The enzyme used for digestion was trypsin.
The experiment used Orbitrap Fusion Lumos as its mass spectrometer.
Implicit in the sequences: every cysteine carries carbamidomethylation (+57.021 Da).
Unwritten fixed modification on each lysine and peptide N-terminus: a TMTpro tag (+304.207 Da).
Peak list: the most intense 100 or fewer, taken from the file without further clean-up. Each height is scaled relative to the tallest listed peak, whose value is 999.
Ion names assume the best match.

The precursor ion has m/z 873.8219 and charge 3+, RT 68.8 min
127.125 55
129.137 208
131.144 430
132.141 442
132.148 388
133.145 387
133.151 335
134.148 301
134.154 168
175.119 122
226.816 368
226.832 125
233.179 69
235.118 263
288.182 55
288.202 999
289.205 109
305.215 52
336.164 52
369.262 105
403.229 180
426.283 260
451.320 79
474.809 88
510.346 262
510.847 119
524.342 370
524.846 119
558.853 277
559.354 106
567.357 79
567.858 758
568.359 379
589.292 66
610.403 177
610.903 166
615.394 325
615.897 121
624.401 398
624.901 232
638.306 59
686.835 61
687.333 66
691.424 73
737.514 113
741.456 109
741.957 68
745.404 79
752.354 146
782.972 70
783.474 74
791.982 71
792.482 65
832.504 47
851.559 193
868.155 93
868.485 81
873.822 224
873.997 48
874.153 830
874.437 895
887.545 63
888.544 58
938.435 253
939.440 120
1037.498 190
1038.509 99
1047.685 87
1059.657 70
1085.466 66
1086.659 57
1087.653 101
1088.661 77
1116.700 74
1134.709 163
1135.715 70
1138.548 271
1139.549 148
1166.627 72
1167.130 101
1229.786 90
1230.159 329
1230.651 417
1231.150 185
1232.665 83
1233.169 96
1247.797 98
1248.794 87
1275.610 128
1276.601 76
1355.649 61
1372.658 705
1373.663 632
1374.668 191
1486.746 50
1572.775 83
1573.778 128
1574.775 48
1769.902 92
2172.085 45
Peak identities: 175.119 y1 | 288.202 y2 | 403.229 y3 | 589.292 y5 | 752.354 y6 | 938.435 y7 | 1037.498 y8 | 1138.548 y9 | 1275.610 y10 | 638.306 y10 2+ | 1372.658 y11 | 686.835 y11 2+ | 1572.775 y13 | 737.514 b1 | 369.262 b1 2+ | 851.559 b2 | 426.283 b2 2+ | 474.809 b3 2+ | 1047.685 b4 | 524.342 b4 2+ | 1134.709 b5 | 567.858 b5 2+ | 1247.797 b6 | 624.401 b6 2+ | 741.456 b8 2+ | 791.982 b9 2+ | 1166.627 b15 2+ | 1116.700 b5-H2O | 558.853 b5-H2O 2+ | 1229.786 b6-H2O | 615.394 b6-H2O 2+ | 782.972 b9-H2O 2+ | 783.474 b9-NH3 2+ | 832.504 b10-H2O 2+ | 873.822 parent 3+ | 235.118 internal-PH | 336.164 internal-PHT | 305.215 tag ion | 127.125 reporter ion | 129.137 reporter ion | 131.144 reporter ion | 132.141 reporter ion | 132.148 reporter ion | 133.145 reporter ion | 133.151 reporter ion | 134.148 reporter ion | 134.154 reporter ion | 289.205 y2 isotope | 524.846 b4 2+ isotope | 559.354 b5-H2O 2+ isotope | 568.359 b5 2+ isotope | 615.897 b6-H2O 2+ isotope | 624.901 b6 2+ isotope | 687.333 y11 2+ isotope | 741.957 b8 2+ isotope | 792.482 b9 2+ isotope | 939.440 y7 isotope | 1038.509 y8 isotope | 1135.715 b5 isotope | 1139.549 y9 isotope | 1167.130 b15 2+ isotope | 1248.794 b6 isotope | 1373.663 y11 isotope | 1374.668 y11 2nd isotope | 1573.778 y13 isotope | 1574.775 y13 2nd isotope
Proposed peptide: KNPVSIPHTVWYADDIR 0.99
PTMs: only the fixed ones | Elemental formula: C108[13C]14H189N27[15N]4O32 | Error: -1.0 ppm | Explained intensity: 71% | Bond coverage: 15 of 16 | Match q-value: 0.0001 | Measured neutral mass: 2618.444 Da | Residues the ladder does not order: A13-D14